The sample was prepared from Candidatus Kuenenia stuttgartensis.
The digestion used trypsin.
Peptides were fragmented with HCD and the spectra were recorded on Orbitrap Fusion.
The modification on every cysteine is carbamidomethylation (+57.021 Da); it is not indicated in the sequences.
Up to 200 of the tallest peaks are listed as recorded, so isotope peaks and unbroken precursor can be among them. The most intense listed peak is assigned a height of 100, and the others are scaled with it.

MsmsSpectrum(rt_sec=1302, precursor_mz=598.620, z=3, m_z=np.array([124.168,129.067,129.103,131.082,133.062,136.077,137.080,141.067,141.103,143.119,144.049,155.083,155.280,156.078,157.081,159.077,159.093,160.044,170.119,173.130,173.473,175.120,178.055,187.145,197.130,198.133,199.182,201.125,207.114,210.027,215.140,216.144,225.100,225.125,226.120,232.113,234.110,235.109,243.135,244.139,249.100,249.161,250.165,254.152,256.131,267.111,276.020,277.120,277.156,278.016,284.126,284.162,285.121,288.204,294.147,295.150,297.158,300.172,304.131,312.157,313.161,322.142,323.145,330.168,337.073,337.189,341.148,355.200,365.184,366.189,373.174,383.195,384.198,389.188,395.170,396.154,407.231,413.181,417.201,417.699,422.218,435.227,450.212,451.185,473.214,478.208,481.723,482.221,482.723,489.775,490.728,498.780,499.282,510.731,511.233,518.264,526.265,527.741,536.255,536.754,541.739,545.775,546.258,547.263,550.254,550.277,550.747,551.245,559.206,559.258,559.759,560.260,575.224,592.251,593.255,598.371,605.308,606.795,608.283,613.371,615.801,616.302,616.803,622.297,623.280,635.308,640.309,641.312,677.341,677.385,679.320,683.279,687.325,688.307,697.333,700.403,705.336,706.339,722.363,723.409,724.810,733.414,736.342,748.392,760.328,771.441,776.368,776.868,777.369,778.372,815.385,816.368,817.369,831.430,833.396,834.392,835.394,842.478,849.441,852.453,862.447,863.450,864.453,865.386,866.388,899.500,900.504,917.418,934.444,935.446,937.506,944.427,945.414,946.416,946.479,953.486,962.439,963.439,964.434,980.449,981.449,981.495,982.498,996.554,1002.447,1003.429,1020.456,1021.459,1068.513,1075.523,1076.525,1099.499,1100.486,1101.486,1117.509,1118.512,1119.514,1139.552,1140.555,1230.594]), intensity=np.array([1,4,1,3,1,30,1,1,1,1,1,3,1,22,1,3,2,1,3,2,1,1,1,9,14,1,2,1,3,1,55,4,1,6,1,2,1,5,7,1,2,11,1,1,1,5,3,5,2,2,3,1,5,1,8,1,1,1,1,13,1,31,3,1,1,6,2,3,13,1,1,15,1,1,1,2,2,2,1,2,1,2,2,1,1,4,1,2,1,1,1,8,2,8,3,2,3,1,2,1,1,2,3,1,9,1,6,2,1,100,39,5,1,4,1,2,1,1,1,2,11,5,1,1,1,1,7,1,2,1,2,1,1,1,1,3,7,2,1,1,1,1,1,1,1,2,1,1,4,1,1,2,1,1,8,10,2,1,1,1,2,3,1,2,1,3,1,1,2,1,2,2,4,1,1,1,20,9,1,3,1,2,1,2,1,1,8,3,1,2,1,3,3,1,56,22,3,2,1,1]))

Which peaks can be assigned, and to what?
131.08 int. SA-CO, 136.08 immonium Y, 137.08 immonium Y isotope, 141.07 int. SA-H2O, 155.08 int. PG, 156.08 y1, 157.08 y1 isotope, 159.08 int. SA, 173.13 int. IS-CO, 201.13 int. IS, 207.11 int. AY-CO, 215.14 a2, 216.14 a2 isotope, 225.13 b2-H2O, 235.11 int. AY, 243.14 b2, 244.14 b2 isotope, 249.16 int. YI-CO, 250.17 int. YI-CO isotope, 267.11 y2-H2O, 277.16 int. YI, 284.13 int. PGE, 285.12 y2, 304.13 int. SAY-H2O, 312.16 b3-H2O, 313.16 b3-H2O isotope, 322.14 int. SAY, 323.15 int. SAY isotope, 330.17 b3, 341.15 int. PGEG, 383.20 b4-H2O, 384.20 b4-H2O isotope, 389.19 y6^2, 395.17 y3-H2O, 396.15 y3-NH3, 413.18 y3, 417.70 y7^2, 422.22 int. GHNL, 435.23 int. ISAY, 473.21 y8-H2O^2, 478.21 int. PGEGH, 482.22 y8^2, 482.72 y8^2 isotope, 510.73 y9^2, 511.23 y9^2 isotope, 526.27 y4, 546.26 b5-H2O, 547.26 b5-H2O isotope, 550.25 y10-H2O^2, 550.75 y10-NH3^2, 551.25 y10-NH3^2 isotope, 559.26 y10^2, 559.76 y10^2 isotope, 560.26 y10^2 2nd isotope, 592.25 int. PGEGHN, 593.26 int. PGEGHN isotope, 606.80 y11-H2O^2, 615.80 y11^2, 616.30 y11^2 isotope, 616.80 y11^2 2nd isotope, 622.30 y5-H2O, 623.28 y5-NH3, 640.31 y5, 641.31 y5 isotope, 697.33 y12^2, 776.37 y14^2, 776.87 y14^2 isotope, 777.37 y6, 778.37 y6 isotope, 831.43 b8, 834.39 y7, 835.39 y7 isotope, 945.41 y8-H2O, 946.42 y8-H2O isotope, 1002.45 y9-H2O, 1003.43 y9-NH3, 1020.46 y9, 1021.46 y9 isotope, 1099.50 y10-H2O, 1100.49 y10-NH3, 1101.49 y10-NH3 isotope, 1117.51 y10, 1118.51 y10 isotope, 1119.51 y10 2nd isotope, 1230.59 y11

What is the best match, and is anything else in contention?
EISAYIPGEGHNLQEH
Conf.: 99%

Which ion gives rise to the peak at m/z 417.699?
The m/z 417.699 peak is y7^2, meaning the last 7 residues (GHNLQEH), charge 2+.